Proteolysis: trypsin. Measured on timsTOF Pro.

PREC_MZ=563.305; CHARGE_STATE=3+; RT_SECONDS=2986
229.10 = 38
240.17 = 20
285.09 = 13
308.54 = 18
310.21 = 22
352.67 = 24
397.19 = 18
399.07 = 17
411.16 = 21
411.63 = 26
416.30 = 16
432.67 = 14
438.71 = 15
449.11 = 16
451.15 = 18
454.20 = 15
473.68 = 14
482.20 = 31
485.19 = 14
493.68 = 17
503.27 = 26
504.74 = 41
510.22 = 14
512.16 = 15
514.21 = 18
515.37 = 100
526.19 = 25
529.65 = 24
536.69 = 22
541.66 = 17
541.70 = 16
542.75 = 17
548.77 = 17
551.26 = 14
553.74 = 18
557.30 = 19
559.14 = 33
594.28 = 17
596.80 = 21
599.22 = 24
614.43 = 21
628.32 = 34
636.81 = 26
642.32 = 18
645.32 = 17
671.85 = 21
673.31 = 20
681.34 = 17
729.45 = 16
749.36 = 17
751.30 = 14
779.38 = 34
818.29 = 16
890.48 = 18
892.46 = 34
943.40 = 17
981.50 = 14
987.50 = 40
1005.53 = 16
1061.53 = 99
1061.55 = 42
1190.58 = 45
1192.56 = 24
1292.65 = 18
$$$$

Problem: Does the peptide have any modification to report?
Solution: Yes. Modification list: carbamidomethylation on C9.

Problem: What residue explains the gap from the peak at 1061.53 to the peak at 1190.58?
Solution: It works out to 129.05, which fits glutamate (E) (residue mass 129.04).

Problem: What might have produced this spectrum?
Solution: {"ILTAVEGDC(cam)DVVLKR": "99%"}

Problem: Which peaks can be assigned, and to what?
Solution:
| m/z | ion |
|---|---|
| 515.37 | y4 |
| 1061.53 | y9 |
| 1190.58 | y10 |
| 987.50 | y8-NH3 |
| 636.81 | y11-NH3^2 |
| 310.21 | b3-H2O |
| 671.85 | y12-H2O^2 |
| 614.43 | y5 |
| 557.30 | parent-H2O^3 |
| 645.32 | y11^2 |
| 729.45 | y6 |
| 416.30 | y3 |